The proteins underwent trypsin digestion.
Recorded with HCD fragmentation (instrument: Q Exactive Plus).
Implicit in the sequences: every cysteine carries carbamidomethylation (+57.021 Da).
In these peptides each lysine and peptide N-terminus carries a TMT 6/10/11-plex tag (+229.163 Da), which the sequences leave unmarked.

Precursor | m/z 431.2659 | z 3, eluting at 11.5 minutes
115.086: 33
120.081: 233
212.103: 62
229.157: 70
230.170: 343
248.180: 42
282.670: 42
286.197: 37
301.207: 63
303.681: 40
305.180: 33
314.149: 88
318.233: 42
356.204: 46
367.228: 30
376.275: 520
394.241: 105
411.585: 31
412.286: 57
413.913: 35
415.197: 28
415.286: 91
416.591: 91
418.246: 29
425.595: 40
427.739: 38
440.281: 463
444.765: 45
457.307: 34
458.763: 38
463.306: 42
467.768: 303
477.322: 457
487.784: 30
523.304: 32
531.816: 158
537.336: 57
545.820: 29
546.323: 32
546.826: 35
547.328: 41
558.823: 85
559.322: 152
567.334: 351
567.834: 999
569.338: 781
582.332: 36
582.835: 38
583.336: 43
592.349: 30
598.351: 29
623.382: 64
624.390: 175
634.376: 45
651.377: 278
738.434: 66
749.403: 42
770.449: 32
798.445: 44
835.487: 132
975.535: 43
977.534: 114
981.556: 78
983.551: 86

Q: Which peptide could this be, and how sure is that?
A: ARPNFTK
Conf.: confident

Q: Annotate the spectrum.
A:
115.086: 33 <unassigned>
120.081: 233 <F immonium>
212.103: 62 <unassigned>
229.157: 70 <b2^2>
230.170: 343 <intact tag>
248.180: 42 <unassigned>
282.670: 42 <unassigned>
286.197: 37 <unassigned>
301.207: 63 <b1>
303.681: 40 <unassigned>
305.180: 33 <unassigned>
314.149: 88 <unassigned>
318.233: 42 <unassigned>
356.204: 46 <unassigned>
367.228: 30 <unassigned>
376.275: 520 <y1>
394.241: 105 <unassigned>
411.585: 31 <unassigned>
412.286: 57 <unassigned>
413.913: 35 <unassigned>
415.197: 28 <unassigned>
415.286: 91 <unassigned>
416.591: 91 <unassigned>
418.246: 29 <y5^2>
425.595: 40 <parent-17^3>
427.739: 38 <unassigned>
440.281: 463 <b2-17>
444.765: 45 <unassigned>
457.307: 34 <b2>
458.763: 38 <b6^2>
463.306: 42 <unassigned>
467.768: 303 <unassigned>
477.322: 457 <y2>
487.784: 30 <y6-17^2>
523.304: 32 <unassigned>
531.816: 158 <unassigned>
537.336: 57 <b3-17>
545.820: 29 <unassigned>
546.323: 32 <unassigned>
546.826: 35 <unassigned>
547.328: 41 <unassigned>
558.823: 85 <unassigned>
559.322: 152 <unassigned>
567.334: 351 <unassigned>
567.834: 999 <unassigned>
569.338: 781 <unassigned>
582.332: 36 <unassigned>
582.835: 38 <unassigned>
583.336: 43 <unassigned>
592.349: 30 <unassigned>
598.351: 29 <unassigned>
623.382: 64 <unassigned>
624.390: 175 <y3>
634.376: 45 <unassigned>
651.377: 278 <b4-17>
738.434: 66 <y4>
749.403: 42 <unassigned>
770.449: 32 <unassigned>
798.445: 44 <b5-17>
835.487: 132 <y5>
975.535: 43 <unassigned>
977.534: 114 <unassigned>
981.556: 78 <unassigned>
983.551: 86 <unassigned>

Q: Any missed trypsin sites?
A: No missed sites.

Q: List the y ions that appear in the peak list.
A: y1, y2, y3, y4 and y5.